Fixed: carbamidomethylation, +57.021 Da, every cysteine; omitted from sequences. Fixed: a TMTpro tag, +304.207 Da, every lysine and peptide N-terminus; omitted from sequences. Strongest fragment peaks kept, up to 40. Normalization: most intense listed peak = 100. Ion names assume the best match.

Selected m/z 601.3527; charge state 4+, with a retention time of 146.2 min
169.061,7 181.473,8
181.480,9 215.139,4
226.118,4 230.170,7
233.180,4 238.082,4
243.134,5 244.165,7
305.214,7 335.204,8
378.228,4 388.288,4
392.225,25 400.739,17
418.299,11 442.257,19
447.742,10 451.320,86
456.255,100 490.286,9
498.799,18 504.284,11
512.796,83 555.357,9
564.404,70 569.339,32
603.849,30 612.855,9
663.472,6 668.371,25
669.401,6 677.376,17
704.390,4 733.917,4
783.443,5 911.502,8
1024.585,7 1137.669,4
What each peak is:
- 451.320: y1+
- 564.404: y2+
- 663.472: y3+
- 418.299: b1+
- 555.357: b2+
- 669.401: b3+
- 335.204: b3++
- 783.443: b4+
- 392.225: b4++
- 911.502: b5+
- 456.255: b5++
- 1024.585: b6+
- 512.796: b6++
- 1137.669: b7+
- 569.339: b7++
- 612.855: b8++
- 677.376: b9++
- 733.917: b10++
- 447.742: b5-NH3++
- 504.284: b6-NH3++
- 603.849: b8-H2O++
- 668.371: b9-H2O++
- 215.139: internal EL-CO
- 243.134: internal EL
- 305.214: whole tag
ID: LHNNQLISELEGSVIK - 0.99
Elemental formula: C94[13C]14H182N24[15N]4O32 | Theoretical neutral mass: 2401.3826 Da | Organism: Mus musculus | Measured neutral mass: 2401.382 Da

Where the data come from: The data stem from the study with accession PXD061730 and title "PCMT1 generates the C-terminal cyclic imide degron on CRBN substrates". Organisms in this study: Homo sapiens and Mus musculus. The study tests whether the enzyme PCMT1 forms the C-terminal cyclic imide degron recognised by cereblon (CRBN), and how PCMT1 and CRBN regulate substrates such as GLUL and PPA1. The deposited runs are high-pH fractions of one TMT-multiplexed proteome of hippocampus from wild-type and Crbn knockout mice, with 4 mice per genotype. The sample: run type: fraction series; material: hippocampus; tmt channels: wild type and Crbn knockout mice (4 each); fraction: 14. Enzymatic digestion was performed using trypsin. Precursors were fragmented using HCD; instrument: Orbitrap Eclipse.